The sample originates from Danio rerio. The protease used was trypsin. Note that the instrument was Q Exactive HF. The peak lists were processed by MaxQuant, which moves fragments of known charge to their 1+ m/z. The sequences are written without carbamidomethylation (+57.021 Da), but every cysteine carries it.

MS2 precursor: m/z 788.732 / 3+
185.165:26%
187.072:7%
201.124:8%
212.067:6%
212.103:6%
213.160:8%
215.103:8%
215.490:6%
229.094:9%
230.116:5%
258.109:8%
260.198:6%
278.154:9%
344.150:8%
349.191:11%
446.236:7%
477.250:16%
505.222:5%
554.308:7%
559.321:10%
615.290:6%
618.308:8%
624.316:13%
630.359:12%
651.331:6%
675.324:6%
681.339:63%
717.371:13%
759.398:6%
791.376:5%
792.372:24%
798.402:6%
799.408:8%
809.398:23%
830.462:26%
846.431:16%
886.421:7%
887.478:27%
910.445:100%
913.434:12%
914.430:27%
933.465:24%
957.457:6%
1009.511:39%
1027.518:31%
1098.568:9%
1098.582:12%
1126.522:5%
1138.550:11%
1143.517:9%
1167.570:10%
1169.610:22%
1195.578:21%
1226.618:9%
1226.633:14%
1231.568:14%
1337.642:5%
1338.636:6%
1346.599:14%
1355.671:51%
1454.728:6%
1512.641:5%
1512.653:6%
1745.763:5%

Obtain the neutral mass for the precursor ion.
2363.174 Da, which is the difference m/z − 1.00728 multiplied by 3.

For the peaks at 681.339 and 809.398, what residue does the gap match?
Gap 128.059: glutamine (Q), residue mass 128.059.

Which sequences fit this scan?
  VIGFHYLGPNAGEVTQGFGAAMK, 0.99

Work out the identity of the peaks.
910.445 (y9); 681.339 (y7); 1355.671 (b13); 1009.511 (y10); 887.478 (b8); 830.462 (b7); 185.165 (a2); 792.372 (y8-NH3); 809.398 (y8); 1169.610 (b11); 1195.578 (y12); 477.250 (y5); 1226.633 (b12); 717.371 (b6); 624.316 (y6); 349.191 (y3); 1138.550 (y11); 278.154 (y2); 1098.568 (b10); 201.124 (int VT); 213.160 (b2); 258.109 (int AGE); 187.072 (int GE); 554.308 (b5); 212.103 (int PN); 1338.636 (b13-NH3); 230.116 (int TQ); 505.222 (int GFHY)

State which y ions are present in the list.
y2, y3, y5, y6, y7, y8, y9, y10, y11 and y12.

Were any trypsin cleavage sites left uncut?
It has none.